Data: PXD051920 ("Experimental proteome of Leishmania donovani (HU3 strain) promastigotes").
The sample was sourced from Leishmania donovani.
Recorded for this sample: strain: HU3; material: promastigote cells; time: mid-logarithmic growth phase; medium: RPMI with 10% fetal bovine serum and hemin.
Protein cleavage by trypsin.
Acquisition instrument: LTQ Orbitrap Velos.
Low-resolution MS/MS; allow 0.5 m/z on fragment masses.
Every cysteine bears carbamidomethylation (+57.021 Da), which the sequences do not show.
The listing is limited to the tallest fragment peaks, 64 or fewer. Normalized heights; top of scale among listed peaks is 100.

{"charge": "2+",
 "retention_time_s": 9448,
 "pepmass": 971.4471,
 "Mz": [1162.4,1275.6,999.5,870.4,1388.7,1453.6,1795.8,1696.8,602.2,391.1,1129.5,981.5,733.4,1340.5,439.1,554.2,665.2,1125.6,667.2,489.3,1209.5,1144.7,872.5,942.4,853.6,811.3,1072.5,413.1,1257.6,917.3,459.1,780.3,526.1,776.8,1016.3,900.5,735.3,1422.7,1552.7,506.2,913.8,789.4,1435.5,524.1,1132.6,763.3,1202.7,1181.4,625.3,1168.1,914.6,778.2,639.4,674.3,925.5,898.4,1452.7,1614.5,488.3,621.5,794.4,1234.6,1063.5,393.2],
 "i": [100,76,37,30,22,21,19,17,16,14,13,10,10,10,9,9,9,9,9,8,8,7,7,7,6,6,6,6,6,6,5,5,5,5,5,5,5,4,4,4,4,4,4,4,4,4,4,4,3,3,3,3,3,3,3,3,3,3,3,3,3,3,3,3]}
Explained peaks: 391.1 [b3] | 489.3 [y4] | 526.1 [a4] | 554.2 [b4] | 602.2 [y5] | 639.4 [a5] | 667.2 [b5] | 733.4 [y6] | 763.3 [b6-NH3] | 780.3 [b6] | 870.4 [y7] | 898.4 [b14++] | 925.5 [b7-H2O] | 981.5 [y8-H2O] | 999.5 [y8] | 1072.5 [b8] | 1144.7 [y9-H2O] | 1162.4 [y9] | 1181.4 [a9] | 1209.5 [b9] | 1257.6 [y10-H2O] | 1275.6 [y10] | 1340.5 [b10] | 1388.7 [y11] | 1453.6 [b11] | 1696.8 [b13] | 1795.8 [b14]
Top hit: DCDYLLYEHMLNEVK 0.99
Modified residues: only the fixed ones | Precursor mass error: +7.6 ppm | Matched intensity: 72% | Backbone bonds with an ion: 11 of 14 | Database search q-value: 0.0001 | Measured neutral mass: 1940.880 Da | Stretches of unproven order: D1-D3, N12-E13